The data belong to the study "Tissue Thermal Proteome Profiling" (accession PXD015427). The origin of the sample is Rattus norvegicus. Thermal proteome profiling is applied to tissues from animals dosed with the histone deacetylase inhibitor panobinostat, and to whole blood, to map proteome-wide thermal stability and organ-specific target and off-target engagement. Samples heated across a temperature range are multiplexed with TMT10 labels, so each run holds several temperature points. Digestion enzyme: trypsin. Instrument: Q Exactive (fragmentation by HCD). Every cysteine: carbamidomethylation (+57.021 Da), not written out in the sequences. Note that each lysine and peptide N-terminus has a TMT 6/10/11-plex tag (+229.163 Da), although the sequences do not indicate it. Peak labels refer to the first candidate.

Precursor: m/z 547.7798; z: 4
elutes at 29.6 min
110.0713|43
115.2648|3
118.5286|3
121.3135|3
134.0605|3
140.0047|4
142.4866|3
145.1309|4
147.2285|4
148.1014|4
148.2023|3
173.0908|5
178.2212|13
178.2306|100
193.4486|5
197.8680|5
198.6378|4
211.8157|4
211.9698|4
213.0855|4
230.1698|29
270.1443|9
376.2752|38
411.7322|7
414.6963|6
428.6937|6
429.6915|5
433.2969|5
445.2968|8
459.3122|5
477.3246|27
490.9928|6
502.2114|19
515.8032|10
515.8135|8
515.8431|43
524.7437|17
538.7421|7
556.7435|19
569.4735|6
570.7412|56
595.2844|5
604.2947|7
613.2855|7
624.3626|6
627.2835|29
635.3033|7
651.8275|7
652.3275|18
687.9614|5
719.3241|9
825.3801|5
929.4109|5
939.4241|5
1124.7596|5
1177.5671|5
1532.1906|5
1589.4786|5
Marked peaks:
- 376.2752: y1
- 477.3246: y2
- 624.3626: y3
- 411.7322: y5(2+)
- 604.2947: b3
- 719.3241: b4
- 428.6937: b5(2+)
- 502.2114: b6(2+)
- 570.7412: b7(2+)
- 627.2835: b8(2+)
- 459.3122: y2-H2O
- 515.8135: y7-H2O(2+)
- 939.4241: b6-CH4SO
- 110.0713: immonium H
- 230.1698: cleaved tag
Putative peptide: CVDDHM(+15.99)HLIPTM(+15.99)TK 99%
Modifications: oxidation on M6 and oxidation on M12
Molecular formula: C87[13C]8H156N22[15N]2O28S3
Calculated mass: 2187.0892 Da
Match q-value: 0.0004
Source protein: Protein FAM136A (Fam136a, B0BN94)
Precursor neutral mass: 2187.090 Da
Stretches of unproven order: C1-D3, P10-T11